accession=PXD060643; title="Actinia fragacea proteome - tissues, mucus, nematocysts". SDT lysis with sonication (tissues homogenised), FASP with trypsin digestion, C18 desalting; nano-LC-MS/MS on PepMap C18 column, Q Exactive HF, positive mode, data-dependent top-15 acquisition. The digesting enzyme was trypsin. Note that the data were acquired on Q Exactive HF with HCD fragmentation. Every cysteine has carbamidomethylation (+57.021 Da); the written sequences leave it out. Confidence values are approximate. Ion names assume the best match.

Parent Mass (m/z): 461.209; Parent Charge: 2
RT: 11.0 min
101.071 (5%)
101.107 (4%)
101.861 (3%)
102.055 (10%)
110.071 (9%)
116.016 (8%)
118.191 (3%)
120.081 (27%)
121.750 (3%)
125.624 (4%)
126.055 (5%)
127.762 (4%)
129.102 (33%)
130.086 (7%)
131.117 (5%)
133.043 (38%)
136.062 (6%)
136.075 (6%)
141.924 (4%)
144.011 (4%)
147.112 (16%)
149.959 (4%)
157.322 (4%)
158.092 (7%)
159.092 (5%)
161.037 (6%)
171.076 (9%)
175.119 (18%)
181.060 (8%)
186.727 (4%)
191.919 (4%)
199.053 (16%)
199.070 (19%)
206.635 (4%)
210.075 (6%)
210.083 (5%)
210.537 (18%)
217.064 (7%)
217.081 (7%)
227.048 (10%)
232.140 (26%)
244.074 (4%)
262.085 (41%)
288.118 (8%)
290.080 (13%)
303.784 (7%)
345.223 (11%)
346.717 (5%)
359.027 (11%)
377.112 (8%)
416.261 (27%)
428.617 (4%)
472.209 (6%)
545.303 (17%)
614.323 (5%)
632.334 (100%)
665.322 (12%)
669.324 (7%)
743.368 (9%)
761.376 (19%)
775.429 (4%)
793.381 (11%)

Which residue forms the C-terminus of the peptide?
Arginine [R].

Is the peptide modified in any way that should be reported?
No, nothing to report.

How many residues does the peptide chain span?
8 amino acid residues.

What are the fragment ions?
- 175.119: y1
- 232.140: y2
- 345.223: y3
- 416.261: y4
- 545.303: y5
- 632.334: y6
- 761.376: y7
- 290.080: b2
- 377.112: b3
- 158.092: y1-NH3
- 614.323: y6-H2O
- 743.368: y7-H2O
- 133.043: a1
- 262.085: a2
- 199.070: int(ES-H2O)
- 217.081: int(ES)
- 288.118: int(SEA)
- 102.055: immonium E

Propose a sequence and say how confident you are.
1) CESEAIGR (prob. 99%)

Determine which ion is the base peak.
The signal at m/z 632.334 is annotated y6: the last 6 residues (SEAIGR), charge 1+.